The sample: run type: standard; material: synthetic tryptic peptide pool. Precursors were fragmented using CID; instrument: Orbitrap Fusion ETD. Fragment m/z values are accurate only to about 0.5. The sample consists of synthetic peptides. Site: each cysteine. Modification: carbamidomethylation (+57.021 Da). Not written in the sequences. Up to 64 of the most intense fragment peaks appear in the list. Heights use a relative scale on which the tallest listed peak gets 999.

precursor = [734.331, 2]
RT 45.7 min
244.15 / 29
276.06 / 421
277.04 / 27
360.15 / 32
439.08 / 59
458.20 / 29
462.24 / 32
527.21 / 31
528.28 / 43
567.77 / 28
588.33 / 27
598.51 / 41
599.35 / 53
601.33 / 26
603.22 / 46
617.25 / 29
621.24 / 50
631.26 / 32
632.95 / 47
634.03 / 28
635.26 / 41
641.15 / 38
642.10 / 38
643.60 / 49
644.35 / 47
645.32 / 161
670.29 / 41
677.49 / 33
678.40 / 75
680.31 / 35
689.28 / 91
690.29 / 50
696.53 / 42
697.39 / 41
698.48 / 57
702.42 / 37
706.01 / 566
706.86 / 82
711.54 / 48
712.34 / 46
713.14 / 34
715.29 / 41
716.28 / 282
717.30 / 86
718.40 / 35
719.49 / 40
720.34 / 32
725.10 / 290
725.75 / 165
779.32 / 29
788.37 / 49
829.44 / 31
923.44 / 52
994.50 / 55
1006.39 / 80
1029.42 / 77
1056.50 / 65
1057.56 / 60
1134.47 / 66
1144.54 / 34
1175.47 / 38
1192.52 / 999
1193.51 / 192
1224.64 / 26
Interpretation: WFQSMVHIYPC
Estimated probability: 99%
Other candidates: none in contention
Molecular formula: C69H94N16O16S2; Theoretical neutral mass: 1466.6475 Da; Share of listed intensity explained: 48%; Bonds covered: 7 of 10; Specificity: one end was not made by the enzyme
Labelled peaks: y2 at 276.06, y3 at 439.08, b3 at 462.24, y9^2 at 567.77, b10^2 at 645.32, b5 at 680.31, y5 at 689.28, y5 iso1 at 690.29, parent-H2O^2 at 725.10, b6 at 779.32, y6 at 788.37, y8 at 1006.39, b8 at 1029.42, y9 at 1134.47, b9-NH3 at 1175.47, b9 at 1192.52, b9 iso1 at 1193.51